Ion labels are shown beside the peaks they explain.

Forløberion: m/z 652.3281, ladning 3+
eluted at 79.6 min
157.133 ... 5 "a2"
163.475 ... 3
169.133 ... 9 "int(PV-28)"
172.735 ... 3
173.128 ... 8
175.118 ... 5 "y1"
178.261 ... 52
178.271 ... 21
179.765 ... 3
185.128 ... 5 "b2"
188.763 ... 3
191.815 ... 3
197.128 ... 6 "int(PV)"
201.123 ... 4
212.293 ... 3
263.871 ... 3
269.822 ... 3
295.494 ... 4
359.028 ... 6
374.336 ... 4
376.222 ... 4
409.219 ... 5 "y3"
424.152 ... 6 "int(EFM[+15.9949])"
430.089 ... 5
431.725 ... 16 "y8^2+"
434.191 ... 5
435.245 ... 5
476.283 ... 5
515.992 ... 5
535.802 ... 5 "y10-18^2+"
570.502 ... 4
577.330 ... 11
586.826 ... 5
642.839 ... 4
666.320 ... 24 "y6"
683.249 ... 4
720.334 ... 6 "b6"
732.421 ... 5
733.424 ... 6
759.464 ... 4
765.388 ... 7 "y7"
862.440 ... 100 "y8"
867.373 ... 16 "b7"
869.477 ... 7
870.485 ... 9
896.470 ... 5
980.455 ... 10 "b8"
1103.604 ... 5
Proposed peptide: LAMQEFM[+15.9949]ILPVGAESFR - 0.95
Neutral mass: 1953.962 Da
Order taken from the database: L1-A2, M3-F6, G12-E14, S15-F16

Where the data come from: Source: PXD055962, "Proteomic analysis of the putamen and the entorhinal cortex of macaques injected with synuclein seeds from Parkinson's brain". Baboons were injected in the striatum with small or large alpha-synuclein proteopathic seeds purified from Parkinson's disease brains to study prion-like spreading in primates. Proteomics of the putamen (local) and entorhinal cortex (distant) was performed to assess temporal and spatial responses to seed injection. Sample details: organism: Papio (baboon). The protease used was trypsin. Recorded with HCD fragmentation (instrument: Orbitrap Fusion Lumos).